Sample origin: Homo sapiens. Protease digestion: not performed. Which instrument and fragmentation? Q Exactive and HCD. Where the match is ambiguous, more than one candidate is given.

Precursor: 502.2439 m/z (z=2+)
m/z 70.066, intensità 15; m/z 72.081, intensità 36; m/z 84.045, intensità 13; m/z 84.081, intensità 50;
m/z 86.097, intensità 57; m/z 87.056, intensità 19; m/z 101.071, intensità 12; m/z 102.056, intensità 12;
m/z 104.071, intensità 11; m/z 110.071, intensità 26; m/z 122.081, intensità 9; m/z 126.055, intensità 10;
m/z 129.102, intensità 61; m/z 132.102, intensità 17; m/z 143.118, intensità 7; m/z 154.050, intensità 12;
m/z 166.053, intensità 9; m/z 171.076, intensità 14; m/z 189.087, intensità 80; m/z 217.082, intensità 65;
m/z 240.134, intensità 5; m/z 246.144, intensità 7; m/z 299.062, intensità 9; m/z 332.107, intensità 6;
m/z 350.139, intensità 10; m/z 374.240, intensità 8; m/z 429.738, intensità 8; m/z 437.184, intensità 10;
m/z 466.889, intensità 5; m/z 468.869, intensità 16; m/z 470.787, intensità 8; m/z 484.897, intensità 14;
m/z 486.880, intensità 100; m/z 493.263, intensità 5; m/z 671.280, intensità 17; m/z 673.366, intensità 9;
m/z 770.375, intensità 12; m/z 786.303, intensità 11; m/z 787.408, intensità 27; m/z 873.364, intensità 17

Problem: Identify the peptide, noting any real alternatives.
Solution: SENGNQKNL (confident, 99%)

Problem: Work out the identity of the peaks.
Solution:
Imm-E-H2O: 84.05
Imm-K-NH3: 84.08
Imm-L/I: 86.10
Imm-N: 87.06
Imm-Q: 101.07
Imm-E: 102.06
y1: 132.10
a2: 189.09
b2: 217.08
y2: 246.14
y3: 374.24
y6: 673.37
y7-NH3: 770.38
y7: 787.41